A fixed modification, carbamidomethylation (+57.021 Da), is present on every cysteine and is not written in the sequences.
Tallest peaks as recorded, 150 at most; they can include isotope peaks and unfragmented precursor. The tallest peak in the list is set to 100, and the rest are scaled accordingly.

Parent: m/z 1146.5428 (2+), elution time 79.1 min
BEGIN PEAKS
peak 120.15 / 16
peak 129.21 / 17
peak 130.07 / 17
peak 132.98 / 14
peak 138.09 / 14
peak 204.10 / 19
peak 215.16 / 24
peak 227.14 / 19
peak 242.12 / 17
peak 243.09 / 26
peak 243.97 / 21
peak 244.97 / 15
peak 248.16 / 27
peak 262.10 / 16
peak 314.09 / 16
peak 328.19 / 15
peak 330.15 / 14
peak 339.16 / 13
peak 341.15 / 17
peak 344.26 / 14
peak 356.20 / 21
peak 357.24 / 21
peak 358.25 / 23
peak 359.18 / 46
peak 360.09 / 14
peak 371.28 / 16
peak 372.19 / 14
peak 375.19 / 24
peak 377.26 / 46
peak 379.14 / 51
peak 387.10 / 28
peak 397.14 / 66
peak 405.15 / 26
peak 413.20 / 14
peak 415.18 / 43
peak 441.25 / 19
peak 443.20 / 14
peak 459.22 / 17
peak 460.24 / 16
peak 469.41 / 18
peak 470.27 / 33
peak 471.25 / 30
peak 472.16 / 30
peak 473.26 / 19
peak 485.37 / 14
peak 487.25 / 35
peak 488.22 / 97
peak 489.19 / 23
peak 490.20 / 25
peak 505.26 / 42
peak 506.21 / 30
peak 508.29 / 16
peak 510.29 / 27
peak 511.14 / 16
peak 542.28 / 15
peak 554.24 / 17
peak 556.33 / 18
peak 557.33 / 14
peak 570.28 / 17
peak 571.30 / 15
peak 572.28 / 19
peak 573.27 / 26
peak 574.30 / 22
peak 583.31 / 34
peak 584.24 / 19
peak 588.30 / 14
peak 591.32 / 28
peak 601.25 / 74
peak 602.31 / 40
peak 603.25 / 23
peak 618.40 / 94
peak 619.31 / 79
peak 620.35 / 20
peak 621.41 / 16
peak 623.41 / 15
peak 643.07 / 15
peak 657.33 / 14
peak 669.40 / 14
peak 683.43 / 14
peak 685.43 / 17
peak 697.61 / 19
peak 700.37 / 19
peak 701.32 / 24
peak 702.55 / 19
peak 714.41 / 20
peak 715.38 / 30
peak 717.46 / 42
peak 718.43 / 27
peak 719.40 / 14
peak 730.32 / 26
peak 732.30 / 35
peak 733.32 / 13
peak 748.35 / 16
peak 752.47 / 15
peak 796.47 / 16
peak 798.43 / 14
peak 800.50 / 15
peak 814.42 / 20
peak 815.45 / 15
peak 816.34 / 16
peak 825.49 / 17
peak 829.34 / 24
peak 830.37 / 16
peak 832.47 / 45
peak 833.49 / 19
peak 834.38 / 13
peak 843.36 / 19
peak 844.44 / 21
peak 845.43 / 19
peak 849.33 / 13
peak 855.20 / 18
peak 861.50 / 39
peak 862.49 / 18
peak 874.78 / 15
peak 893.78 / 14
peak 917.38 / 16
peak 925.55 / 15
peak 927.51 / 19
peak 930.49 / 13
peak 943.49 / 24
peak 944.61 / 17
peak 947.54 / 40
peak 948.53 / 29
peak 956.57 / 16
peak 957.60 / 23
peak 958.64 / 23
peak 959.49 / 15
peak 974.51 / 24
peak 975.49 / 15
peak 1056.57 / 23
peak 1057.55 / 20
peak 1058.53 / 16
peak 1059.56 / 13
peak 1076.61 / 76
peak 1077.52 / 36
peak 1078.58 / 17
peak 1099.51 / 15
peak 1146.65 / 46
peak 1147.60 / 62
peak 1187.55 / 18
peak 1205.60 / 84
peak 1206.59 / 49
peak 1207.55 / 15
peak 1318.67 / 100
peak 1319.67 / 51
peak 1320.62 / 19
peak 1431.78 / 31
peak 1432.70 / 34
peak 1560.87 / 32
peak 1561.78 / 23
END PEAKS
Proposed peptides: {"EDCTLIEILEEDDVLQETK": "99%"}
Chemical formula: C96H158N22O40S; Share of listed intensity explained: 37%; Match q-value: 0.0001; Order not fixed by the main ion series: E1-C3, T18-K19
What each peak is:
* 248.16 = y2
* 377.26 = y3
* 505.26 = y4
* 618.40 = y5
* 717.46 = y6
* 832.47 = y7
* 947.54 = y8
* 1076.61 = y9
* 1205.60 = y10
* 1318.67 = y11
* 1431.78 = y12
* 1560.87 = y13
* 405.15 = b3
* 506.21 = b4
* 732.30 = b6
* 861.50 = b7
* 974.51 = b8
* 930.49 = y8-NH3
* 1187.55 = y10-H2O
* 227.14 = b2-H2O
* 387.10 = b3-H2O
* 488.22 = b4-H2O
* 601.25 = b5-H2O
* 714.41 = b6-H2O
* 843.36 = b7-H2O
* 956.57 = b8-H2O
* 591.32 = a5
* 489.19 = b4-H2O 13C
* 733.32 = b6 13C
* 833.49 = y7 13C
* 862.49 = b7 13C
* 948.53 = y8 13C
* 975.49 = b8 13C
* 1077.52 = y9 13C
* 1206.59 = y10 13C
* 1319.67 = y11 13C
* 1561.78 = y13 13C

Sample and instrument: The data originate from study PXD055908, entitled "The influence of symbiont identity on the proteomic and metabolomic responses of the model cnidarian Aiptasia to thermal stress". Sample source (organism): Exaiptasia diaphana. The sample: material: host tissue fraction (symbionts removed). Digestion of the proteins employed trypsin. The instrument was Orbitrap Fusion Lumos, and the fragmentation method was HCD. MS2 resolution: low (0.5 m/z tolerance).